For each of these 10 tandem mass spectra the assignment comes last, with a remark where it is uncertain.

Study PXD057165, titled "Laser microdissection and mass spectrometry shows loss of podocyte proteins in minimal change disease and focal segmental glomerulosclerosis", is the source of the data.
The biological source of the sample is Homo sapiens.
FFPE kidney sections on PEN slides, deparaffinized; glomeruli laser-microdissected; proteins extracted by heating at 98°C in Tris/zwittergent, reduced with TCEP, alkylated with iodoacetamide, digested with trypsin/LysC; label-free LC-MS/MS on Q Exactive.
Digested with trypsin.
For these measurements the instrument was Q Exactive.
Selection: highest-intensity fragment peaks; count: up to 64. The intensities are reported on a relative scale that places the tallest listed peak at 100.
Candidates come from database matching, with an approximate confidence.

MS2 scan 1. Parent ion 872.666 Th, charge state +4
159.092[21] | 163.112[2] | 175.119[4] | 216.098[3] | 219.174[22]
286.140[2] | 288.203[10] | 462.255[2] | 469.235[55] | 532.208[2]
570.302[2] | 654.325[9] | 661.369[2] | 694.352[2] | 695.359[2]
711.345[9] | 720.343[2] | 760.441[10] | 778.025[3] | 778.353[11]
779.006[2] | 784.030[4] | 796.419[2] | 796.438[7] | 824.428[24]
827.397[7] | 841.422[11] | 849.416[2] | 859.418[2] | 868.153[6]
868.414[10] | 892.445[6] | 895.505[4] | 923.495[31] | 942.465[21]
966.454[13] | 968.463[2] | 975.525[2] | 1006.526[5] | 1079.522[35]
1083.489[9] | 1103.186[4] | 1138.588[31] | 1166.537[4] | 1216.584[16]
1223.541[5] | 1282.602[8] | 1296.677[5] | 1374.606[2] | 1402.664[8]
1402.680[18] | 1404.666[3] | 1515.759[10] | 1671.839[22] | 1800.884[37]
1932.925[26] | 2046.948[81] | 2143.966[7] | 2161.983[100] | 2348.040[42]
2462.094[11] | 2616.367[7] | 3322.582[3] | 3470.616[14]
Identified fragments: -
Best match: none found

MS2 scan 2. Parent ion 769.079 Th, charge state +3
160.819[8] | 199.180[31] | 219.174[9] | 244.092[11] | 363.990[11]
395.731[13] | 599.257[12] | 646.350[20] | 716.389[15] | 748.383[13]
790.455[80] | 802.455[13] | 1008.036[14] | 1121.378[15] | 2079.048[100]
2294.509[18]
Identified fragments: 790.46 [y7], 395.73 [y7 2+], 646.35 [y12 2+], 748.38 [y14 2+], 2079.05 [y20], 199.18 [a2], 244.09 [int DQ]
Best match: IIGLDQVAGM(+15.99)SETALPGAFK(+14.02)TR, probability 35%

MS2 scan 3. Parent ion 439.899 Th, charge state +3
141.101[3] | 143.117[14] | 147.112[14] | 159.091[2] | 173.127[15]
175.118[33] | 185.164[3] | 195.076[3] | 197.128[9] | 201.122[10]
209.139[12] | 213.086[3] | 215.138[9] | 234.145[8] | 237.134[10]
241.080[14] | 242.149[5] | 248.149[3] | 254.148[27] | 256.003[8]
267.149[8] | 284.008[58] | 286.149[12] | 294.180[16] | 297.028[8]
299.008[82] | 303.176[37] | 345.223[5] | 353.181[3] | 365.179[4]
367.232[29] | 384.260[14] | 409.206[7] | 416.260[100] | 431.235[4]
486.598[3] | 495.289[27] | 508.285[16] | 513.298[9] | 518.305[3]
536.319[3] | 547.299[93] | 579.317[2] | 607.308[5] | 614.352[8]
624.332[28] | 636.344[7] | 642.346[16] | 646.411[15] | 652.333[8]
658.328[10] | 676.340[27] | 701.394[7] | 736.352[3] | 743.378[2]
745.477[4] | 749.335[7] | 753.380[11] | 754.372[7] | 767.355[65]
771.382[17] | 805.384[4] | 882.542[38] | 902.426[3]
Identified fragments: 175.12 [y1], 303.18 [y2], 416.26 [y3], 547.30 [y4], 676.34 [y5], 805.38 [y6], 513.30 [b4], 642.35 [b5], 771.38 [b6], 902.43 [b7], 286.15 [y2-NH3], 658.33 [y5-H2O], 254.15 [b2-H2O], 367.23 [b3-H2O], 495.29 [b4-H2O], 248.15 [b4-H2O 2+], 624.33 [b5-H2O], 753.38 [b6-H2O], 614.35 [a5], 242.15 [int LQ], 384.26 [int K(+14.02)LQ]
Best match: EK(+14.02)LQEEMLQR, probability 70%; or E(+14.02)KLQEEMLQR, probability 20%

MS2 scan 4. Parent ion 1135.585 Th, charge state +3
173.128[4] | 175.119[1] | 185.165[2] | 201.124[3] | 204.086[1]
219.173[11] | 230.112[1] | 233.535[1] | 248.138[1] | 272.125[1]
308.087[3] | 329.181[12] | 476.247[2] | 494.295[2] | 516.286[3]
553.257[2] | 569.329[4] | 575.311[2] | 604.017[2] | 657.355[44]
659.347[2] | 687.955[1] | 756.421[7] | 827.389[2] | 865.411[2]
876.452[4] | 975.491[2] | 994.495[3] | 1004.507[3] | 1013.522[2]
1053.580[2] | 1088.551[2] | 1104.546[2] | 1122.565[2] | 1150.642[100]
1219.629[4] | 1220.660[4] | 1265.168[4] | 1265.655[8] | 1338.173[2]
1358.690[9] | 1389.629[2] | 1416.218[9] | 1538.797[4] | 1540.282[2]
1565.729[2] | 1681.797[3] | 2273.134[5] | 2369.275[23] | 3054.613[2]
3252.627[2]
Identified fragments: 657.36 [y7], 756.42 [y8], 1053.58 [y11], 1150.64 [y12], 2369.28 [y23], 1265.17 [y24 2+], 1538.80 [y28 2+], 201.12 [b2], 329.18 [b3], 476.25 [b4], 575.31 [b5], 173.13 [a2], 494.30 [int PPTVV]
Best match: SIQFVDWC(+57.02)PTGFK(+14.02)VGINYQPPTVVPGGDLAK, probability 30%

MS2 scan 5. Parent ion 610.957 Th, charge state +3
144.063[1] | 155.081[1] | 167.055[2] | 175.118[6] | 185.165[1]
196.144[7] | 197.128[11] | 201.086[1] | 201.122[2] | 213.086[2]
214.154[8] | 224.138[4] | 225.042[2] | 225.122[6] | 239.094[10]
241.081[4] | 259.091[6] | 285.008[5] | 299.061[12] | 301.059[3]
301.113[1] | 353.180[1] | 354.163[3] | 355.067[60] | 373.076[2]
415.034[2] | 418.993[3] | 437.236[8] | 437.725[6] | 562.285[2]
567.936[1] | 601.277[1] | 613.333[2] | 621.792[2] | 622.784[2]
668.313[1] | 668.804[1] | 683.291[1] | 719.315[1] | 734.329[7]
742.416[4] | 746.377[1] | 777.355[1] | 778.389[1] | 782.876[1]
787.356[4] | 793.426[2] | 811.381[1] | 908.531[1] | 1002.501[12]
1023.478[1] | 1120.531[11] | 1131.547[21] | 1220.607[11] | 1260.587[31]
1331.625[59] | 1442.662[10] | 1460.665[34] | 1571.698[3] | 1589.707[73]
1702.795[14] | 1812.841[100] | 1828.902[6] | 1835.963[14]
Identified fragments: 175.12 [y1], 437.24 [y8 2+], 1002.50 [y9], 1131.55 [y10], 1260.59 [y11], 1331.63 [y12], 1460.67 [y13], 1589.71 [y14], 1702.80 [y15], 621.79 [y11-H2O 2+], 1442.66 [y13-H2O], 1571.70 [y14-H2O], 224.14 [b2-H2O], 225.12 [b2-NH3], 353.18 [b3-H2O], 354.16 [b3-NH3], 683.29 [b6-NH3], 214.15 [a2], 201.09 [int EA], 241.08 [int EE-H2O], 259.09 [int EE]
Best match: QLEEAEEEAQRANASR, probability 90%

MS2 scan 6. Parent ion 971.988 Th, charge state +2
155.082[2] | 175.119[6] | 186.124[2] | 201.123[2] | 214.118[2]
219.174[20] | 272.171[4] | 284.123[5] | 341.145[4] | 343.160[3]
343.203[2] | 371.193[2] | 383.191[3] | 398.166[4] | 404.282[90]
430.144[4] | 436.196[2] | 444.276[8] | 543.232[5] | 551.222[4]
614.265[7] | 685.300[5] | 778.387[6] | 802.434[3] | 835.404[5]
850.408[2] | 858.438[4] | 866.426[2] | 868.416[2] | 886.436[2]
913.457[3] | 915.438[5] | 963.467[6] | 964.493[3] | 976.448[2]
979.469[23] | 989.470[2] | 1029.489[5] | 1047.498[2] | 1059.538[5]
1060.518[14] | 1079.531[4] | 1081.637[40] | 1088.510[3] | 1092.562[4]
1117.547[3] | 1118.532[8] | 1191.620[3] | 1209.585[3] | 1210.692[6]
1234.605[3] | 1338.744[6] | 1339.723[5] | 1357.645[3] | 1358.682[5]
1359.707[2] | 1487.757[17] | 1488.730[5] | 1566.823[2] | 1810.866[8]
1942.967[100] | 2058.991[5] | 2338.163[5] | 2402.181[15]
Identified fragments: 175.12 [y1], 802.43 [y7], 1059.54 [y9], 1358.68 [y12], 1487.76 [y13], 858.44 [y15 2+], 915.44 [y16 2+], 343.16 [b3], 913.46 [y8-NH3], 866.43 [b8-H2O], 963.47 [prec-NH3 2+], 1942.97 [prec]
Best match: LNDLEDALQ(+0.98)QAKEDLAR, probability 50%; or LNDLEDALQQ(+0.98)AKEDLAR, probability 15%

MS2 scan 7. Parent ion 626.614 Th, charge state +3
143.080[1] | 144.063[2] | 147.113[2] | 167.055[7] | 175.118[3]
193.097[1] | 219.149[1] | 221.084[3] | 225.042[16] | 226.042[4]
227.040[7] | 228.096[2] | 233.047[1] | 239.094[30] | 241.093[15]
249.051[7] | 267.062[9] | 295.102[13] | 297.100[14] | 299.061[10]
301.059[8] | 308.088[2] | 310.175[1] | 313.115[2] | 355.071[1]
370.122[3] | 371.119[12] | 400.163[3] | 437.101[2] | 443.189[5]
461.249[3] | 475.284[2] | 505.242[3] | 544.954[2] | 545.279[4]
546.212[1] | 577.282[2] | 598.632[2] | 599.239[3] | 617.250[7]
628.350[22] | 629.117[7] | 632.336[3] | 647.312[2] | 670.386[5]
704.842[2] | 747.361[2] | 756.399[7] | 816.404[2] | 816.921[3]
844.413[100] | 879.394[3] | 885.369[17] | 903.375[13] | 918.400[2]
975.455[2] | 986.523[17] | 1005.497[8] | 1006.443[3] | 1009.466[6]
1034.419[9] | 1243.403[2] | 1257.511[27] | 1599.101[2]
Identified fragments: 147.11 [y1], 632.34 [y6], 747.36 [y7], 844.41 [y8], 975.46 [y9], 617.25 [b5], 903.38 [b8], 1034.42 [b9], 599.24 [b5-H2O], 400.16 [b7-NH3 2+], 885.37 [b8-H2O], 443.19 [b8-H2O 2+]
Best match: ERN(+0.98)TDQASMPDNTAAQK, probability 85%

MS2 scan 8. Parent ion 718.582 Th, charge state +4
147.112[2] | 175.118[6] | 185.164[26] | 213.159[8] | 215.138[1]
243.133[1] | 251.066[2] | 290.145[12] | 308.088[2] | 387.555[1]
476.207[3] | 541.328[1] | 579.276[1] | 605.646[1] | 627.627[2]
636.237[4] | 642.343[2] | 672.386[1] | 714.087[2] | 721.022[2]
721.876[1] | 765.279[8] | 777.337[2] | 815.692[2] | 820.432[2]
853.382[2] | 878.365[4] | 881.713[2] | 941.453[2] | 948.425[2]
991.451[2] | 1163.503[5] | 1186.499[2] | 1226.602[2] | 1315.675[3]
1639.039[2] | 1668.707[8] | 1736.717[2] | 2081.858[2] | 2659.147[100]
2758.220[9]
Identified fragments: -
Best match: no confident match

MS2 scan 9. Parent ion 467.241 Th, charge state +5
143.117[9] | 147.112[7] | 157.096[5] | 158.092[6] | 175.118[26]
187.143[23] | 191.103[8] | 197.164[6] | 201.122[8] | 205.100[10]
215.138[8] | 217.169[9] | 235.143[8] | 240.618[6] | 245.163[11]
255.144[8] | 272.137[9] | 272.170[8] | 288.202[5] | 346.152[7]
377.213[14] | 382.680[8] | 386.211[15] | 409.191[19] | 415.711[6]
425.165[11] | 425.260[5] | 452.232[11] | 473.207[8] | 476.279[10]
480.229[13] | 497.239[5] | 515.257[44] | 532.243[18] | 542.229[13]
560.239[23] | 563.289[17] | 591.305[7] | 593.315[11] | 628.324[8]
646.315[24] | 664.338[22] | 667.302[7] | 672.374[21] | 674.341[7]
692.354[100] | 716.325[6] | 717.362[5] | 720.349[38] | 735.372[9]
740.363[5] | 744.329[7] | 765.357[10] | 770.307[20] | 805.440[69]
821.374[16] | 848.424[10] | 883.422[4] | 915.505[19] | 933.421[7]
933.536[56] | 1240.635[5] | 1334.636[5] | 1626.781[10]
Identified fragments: 175.12 [y1], 288.20 [y2], 425.26 [y3], 1240.64 [y10], 1626.78 [y13], 272.14 [b2], 409.19 [b3], 205.10 [b3 2+], 480.23 [b4], 240.62 [b4 2+], 593.32 [b5], 158.09 [y1-NH3], 497.24 [y8-H2O 2+], 740.36 [y12-H2O 2+], 452.23 [a4]
Best match: RDHALLEEQSK(+14.02)QQSNEHLR, probability 30%

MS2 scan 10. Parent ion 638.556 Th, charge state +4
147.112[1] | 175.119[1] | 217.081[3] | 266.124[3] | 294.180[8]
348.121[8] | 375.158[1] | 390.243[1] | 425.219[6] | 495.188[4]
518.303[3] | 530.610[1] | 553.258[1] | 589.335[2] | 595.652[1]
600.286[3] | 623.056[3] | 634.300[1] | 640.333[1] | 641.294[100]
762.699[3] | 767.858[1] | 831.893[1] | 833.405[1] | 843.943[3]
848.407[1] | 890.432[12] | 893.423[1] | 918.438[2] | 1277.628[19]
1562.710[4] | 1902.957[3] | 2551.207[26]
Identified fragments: -
Best match: no confident match